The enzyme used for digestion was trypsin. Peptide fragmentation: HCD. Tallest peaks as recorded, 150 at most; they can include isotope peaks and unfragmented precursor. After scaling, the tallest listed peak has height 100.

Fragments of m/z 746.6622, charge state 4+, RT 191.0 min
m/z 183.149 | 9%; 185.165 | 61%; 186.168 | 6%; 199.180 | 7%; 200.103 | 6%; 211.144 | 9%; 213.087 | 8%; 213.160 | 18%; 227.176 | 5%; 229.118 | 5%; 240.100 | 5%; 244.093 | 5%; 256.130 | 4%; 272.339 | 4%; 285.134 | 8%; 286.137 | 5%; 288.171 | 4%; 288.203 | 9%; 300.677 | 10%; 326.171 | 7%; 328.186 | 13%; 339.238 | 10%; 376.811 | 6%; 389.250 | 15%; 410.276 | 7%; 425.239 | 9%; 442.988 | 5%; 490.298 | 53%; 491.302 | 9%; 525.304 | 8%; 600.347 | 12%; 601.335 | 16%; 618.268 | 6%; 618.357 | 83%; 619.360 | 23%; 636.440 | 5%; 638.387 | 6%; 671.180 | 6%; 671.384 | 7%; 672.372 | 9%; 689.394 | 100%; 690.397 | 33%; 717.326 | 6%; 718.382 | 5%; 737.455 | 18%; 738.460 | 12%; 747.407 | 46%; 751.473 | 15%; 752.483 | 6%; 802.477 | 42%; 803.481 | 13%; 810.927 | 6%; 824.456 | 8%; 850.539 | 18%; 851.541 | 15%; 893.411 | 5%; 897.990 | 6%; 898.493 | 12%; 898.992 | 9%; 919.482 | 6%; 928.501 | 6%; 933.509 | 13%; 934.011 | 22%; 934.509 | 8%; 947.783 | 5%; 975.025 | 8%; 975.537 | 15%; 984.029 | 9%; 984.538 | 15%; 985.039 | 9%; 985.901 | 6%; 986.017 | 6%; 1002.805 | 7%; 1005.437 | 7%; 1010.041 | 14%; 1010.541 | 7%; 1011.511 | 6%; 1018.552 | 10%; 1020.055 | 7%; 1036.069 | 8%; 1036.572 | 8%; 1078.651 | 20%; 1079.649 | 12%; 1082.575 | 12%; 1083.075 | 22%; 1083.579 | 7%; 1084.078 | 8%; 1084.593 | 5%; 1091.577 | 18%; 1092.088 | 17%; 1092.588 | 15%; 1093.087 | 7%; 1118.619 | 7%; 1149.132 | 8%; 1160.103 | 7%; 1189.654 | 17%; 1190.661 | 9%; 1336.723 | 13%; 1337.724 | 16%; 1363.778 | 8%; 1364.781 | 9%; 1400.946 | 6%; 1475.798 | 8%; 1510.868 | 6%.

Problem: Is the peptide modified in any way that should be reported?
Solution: Modifications to report: none.

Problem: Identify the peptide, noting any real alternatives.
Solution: VIDPIKAIIDVADFHFATSQLAQTTLR
Est. probability: 99%
Other candidates: none

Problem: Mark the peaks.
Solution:
183.149 PI-CO internal
185.165 a2
186.168 a2 13C
199.180 II-CO internal
200.103 AQ internal
211.144 PI internal
213.087 DP internal
213.160 b2
227.176 II internal
229.118 ID internal
285.134 FH internal
286.137 DVA internal
288.203 y2
300.677 y5-H2O++
326.171 IDP internal
328.186 b3
339.238 PIK internal
389.250 y3
410.276 PIKA internal
425.239 b4
490.298 y4
491.302 y4 13C
600.347 y5-H2O
601.335 y5-NH3
618.357 y5
619.360 y5 13C
636.440 PIKAII internal
671.384 y6-H2O
672.372 y6-NH3
689.394 y6
690.397 y6 13C
737.455 b7
738.460 b7 13C
802.477 y7
803.481 y7 13C
810.927 y14++
824.456 b15++
850.539 b8
851.541 b8 13C
897.990 b16++
898.493 b16++ 13C
898.992 b16++ 13C2
933.509 b17++
934.011 b17++ 13C
934.509 b17++ 13C2
975.025 b18-H2O++
984.029 b18++
984.538 b18++ 13C
985.039 b18++ 13C2
1018.552 b19-H2O++
1078.651 b10
1079.649 b10 13C
1082.575 b20-H2O++
1083.075 b20-NH3++
1083.579 b20-NH3++ 13C
1084.078 b20-NH3++ 13C2
1091.577 b20++
1092.088 b20++ 13C
1092.588 b20++ 13C2
1093.087 b20++ 13C3
1118.619 y10
1189.654 y11
1190.661 y11 13C
1336.723 y12
1337.724 y12 13C
1363.778 b13
1364.781 b13 13C

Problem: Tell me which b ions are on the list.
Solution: b2, b3, b4, b7, b8, b10, b13, b15, b16, b17, b18 and b20.

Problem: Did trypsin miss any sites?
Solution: n = 1; after K6.

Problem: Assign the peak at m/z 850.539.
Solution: The ion at m/z 850.539 is b8, corresponding to the first 8 residues (VIDPIKAI), charge 1+.